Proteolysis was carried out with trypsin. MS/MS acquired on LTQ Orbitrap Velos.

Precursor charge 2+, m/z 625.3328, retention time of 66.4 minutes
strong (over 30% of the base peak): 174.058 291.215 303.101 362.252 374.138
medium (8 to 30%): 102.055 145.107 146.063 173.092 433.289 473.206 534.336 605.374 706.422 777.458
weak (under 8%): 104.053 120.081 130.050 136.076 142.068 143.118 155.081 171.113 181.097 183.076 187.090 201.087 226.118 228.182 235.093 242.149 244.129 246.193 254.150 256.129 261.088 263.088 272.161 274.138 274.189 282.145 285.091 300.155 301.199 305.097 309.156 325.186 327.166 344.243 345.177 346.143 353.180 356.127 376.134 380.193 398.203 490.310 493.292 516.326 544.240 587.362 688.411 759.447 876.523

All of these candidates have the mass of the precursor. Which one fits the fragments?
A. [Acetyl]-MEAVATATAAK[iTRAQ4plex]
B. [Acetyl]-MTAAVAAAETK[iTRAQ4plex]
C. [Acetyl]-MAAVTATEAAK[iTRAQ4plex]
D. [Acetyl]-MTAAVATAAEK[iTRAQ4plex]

A.

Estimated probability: 99%
Assigned peaks: 102.055 [Imm-E] | 104.053 [Imm-M] | 143.118 [int. AV-CO] | 146.063 [a1] | 155.081 [int. AT-H2O] | 171.113 [int. AV] | 173.092 [int. AT] | 174.058 [b1] | 183.076 [int. EA-H2O] | 201.087 [int. EA] | 226.118 [int. ATA-H2O] | 242.149 [int. AVA] | 244.129 [int. ATA] | 254.150 [int. VAT-H2O] | 256.129 [int. TAT-H2O] | 272.161 [int. VAT] | 274.138 [int. TAT] | 274.189 [y1-NH3] | 282.145 [int. EAV-H2O] | 285.091 [b2-H2O] | 291.215 [y1] | 300.155 [int. EAV] | 303.101 [b2] | 344.243 [y2-H2O] | 345.177 [int. ATAT] | 346.143 [a3] | 356.127 [b3-H2O] | 362.252 [y2] | 374.138 [b3] | 433.289 [y3] | 473.206 [b4] | 516.326 [y4-H2O] | 534.336 [y4] | 544.240 [b5] | 587.362 [y5-H2O] | 605.374 [y5] | 688.411 [y6-H2O] | 706.422 [y6] | 759.447 [y7-H2O] | 777.458 [y7] | 876.523 [y8]